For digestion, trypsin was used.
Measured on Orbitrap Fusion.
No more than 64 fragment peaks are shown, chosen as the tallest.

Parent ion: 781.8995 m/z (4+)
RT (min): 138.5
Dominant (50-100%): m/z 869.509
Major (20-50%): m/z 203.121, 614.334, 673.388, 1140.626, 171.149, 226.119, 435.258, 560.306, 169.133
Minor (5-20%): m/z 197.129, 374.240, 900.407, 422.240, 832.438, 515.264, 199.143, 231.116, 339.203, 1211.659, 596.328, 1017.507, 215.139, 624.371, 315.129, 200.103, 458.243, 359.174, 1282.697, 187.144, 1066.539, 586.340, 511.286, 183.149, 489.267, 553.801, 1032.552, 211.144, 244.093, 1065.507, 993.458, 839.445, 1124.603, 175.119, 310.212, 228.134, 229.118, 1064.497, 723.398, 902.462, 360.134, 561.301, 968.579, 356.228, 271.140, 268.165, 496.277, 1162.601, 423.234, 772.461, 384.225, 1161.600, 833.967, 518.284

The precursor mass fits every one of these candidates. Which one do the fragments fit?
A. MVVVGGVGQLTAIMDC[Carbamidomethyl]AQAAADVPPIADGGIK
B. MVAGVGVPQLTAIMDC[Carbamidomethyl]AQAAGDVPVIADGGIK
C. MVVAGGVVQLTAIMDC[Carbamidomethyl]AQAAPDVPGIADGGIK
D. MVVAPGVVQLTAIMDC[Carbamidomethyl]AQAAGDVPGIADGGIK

Candidate B. Counting the matched b and y ions gives 5 for A, 17 for B, 8 for C and 5 for D.

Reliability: 99%
Assigned peaks: 169.13: int. VP-CO | 187.14: int. LT-CO | 197.13: int. VP | 200.10: int. AQ | 203.12: a2 | 215.14: int. LT | 226.12: int. PQ | 228.13: int. VAG | 231.12: b2 | 244.09: int. AGD | 271.14: int. AQA | 310.21: int. PVI | 315.13: int. AAGD | 339.20: int. PQL | 356.23: y4-H2O | 359.17: b4 | 360.13: int. C[Carbamidomethyl]AQ | 374.24: y4 | 435.26: y9²⁺ | 458.24: b5 | 489.27: y5 | 496.28: int. PVIAD | 511.29: int. PQLTA | 515.26: b6 | 560.31: y6 | 586.34: a7 | 596.33: b7-H2O | 614.33: b7 | 624.37: int. PQLTAI | 673.39: y7 | 772.46: y8 | 839.45: b9 | 869.51: y9 | 968.58: y10 | 1140.63: y12 | 1211.66: y13 | 1282.70: y14